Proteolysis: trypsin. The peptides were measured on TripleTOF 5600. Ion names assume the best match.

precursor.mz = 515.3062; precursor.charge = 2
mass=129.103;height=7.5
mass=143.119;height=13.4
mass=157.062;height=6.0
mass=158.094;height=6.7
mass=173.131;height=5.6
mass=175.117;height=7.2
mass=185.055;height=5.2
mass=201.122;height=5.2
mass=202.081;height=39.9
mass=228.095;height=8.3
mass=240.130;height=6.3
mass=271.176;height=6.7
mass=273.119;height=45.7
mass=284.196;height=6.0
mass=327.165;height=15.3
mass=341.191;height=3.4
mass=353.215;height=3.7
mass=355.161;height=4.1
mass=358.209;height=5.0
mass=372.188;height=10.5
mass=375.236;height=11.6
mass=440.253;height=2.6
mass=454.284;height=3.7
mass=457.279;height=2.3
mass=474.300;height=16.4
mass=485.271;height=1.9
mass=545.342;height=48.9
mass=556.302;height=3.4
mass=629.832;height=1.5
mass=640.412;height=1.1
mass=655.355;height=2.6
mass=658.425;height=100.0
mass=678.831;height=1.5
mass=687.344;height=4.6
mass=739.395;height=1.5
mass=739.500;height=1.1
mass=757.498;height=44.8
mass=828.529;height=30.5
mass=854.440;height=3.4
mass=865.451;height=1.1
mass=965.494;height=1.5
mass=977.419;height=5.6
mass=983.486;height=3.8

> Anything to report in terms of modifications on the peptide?
No, none to report.

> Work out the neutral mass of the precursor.
Using (m/z − 1.00728) × 2, the mass is 1028.598 Da.

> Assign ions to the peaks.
[(175.117, "y1"), (375.236, "y3"), (474.300, "y4"), (545.342, "y5"), (658.425, "y6"), (757.498, "y7"), (828.529, "y8"), (202.081, "b2"), (273.119, "b3"), (372.188, "b4"), (485.271, "b5"), (556.302, "b6"), (158.094, "y1-NH3"), (271.176, "y2-NH3"), (358.209, "y3-NH3"), (457.279, "y4-NH3"), (640.412, "y6-H2O"), (185.055, "b2-NH3"), (355.161, "b4-NH3"), (201.122, "internal-SL"), (284.196, "internal-AVL")]

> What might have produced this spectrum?
1) SNAVLAVSLR, 99%

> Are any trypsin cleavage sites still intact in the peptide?
None were missed.

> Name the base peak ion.
m/z 658.425 represents y6, namely the last 6 residues (LAVSLR), charge 1+.

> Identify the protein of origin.
Auxin transport protein BIG (BIG, Q9SRU2), residues 2068 to 2077 (other genes whose proteins hold it: 4).

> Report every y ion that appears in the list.
y1, y3, y4, y5, y6, y7 and y8.